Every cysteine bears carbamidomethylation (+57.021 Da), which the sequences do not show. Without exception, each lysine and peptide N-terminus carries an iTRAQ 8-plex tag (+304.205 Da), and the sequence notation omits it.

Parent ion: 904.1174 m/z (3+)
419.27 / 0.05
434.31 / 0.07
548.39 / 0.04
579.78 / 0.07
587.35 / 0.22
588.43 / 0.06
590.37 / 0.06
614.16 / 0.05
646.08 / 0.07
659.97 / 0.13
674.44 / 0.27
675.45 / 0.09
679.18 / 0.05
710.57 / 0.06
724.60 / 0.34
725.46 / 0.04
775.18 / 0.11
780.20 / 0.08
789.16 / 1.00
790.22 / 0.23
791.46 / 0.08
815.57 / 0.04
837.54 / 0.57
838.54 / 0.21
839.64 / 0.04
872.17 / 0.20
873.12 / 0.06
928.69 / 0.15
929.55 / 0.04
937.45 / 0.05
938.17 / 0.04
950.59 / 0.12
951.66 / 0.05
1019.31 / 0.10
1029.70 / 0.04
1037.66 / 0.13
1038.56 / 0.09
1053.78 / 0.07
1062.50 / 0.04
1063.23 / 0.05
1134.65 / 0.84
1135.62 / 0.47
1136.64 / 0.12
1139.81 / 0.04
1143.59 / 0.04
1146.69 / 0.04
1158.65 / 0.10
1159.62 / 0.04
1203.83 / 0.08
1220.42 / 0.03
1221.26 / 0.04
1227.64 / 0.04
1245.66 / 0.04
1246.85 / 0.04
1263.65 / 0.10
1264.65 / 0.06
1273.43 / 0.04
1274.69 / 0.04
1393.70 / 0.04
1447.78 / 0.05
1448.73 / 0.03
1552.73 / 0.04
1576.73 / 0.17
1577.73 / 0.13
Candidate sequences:
#1 ERPQLTECEEPSIYSPAFPR	0.99
Share of listed intensity explained: 79%
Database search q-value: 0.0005
From protein: Membrane-associated phosphatidylinositol transfer protein 1 (Pitpnm1, Q5U2N3)
Location: 880-899
Residues the ladder does not order: P3-Q4, P16-A17, P19-R20
Interpreted peaks:
| m/z | ion |
|---|---|
| 419.27 | y3+ |
| 587.35 | y5+ |
| 674.44 | y6+ |
| 837.54 | y7+ |
| 950.59 | y8+ |
| 1037.66 | y9+ |
| 1134.65 | y10+ |
| 1263.65 | y11+ |
| 1552.73 | y13+ |
| 434.31 | b1+ |
| 590.37 | b2+ |
| 815.57 | b4+ |
| 928.69 | b5+ |
| 1029.70 | b6+ |
| 1158.65 | b7+ |
| 659.97 | b8++ |
| 1447.78 | b9+ |
| 724.60 | b9++ |
| 1576.73 | b10+ |
| 789.16 | b10++ |
| 937.45 | b13++ |
| 1019.31 | b14++ |
| 1062.50 | b15++ |
| 1146.69 | b17++ |
| 1220.42 | b18++ |
| 1245.66 | y11-H2O+ |
| 872.17 | b12-H2O++ |
| 588.43 | y5+ isotope |
| 675.45 | y6+ isotope |
| 838.54 | y7+ isotope |
| 929.55 | b5+ isotope |
| 951.66 | y8+ isotope |
| 1038.56 | y9+ isotope |
| 1135.62 | y10+ isotope |
| 1159.62 | b7+ isotope |
| 1264.65 | y11+ isotope |
| 1448.73 | b9+ isotope |
| 1577.73 | b10+ isotope |

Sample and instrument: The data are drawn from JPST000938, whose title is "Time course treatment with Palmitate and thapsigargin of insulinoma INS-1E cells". Sampled organism(s): Rattus rattus. Experimental condition: material: INS-1E insulinoma cells; strain: INS-1E. The proteins underwent trypsin digestion. Setup: LTQ Orbitrap Velos, CID. Fragment tolerance: 0.5 m/z.